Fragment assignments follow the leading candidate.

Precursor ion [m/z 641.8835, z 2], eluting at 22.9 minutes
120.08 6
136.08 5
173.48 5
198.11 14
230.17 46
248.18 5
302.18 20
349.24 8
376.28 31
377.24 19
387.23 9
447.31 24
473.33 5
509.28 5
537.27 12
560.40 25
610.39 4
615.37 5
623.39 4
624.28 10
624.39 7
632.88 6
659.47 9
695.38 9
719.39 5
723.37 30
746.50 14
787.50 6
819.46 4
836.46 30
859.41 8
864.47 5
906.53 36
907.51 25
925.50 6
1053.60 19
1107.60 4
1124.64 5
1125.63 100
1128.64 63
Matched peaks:
mz,ion
376.28,y1 +K(+229.16)
447.31,y2 +A
560.40,y3 +I
659.47,y4 +V
746.50,y5 +S
906.53,y6 +C(+57.02)
377.24,b1 +(+229.16)-F
537.27,b2 +C(+57.02)
723.37,b4 +SV
836.46,b5 +I
349.24,a1
509.28,a2
695.38,a4
632.88,p-H2O^2
120.08,immonium F
230.17,cleaved tag
Call: (+229.16)-FC(+57.02)SVIAK(+229.16) - near certain, 99%
Precursor mass error: +0.3 ppm | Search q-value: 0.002 | Source protein: H/ACA ribonucleoprotein complex subunit 2 (CHLRE_16g690500v5, A8JB67) | Protein positions: 27-33 | Protein's organism: Chlamydomonas reinhardtii | Neutral mass: 1281.752 Da | Residues whose order the peaks leave open: none

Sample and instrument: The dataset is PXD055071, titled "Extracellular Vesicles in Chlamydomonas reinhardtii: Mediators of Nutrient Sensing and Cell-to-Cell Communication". organism=Chlamydomonas reinhardtii. Conditions of this sample: material: extracellular vesicles from culture medium. Peptides were produced with trypsin as the protease. The fragmentation method was HCD, and the measurements were made on Orbitrap Fusion.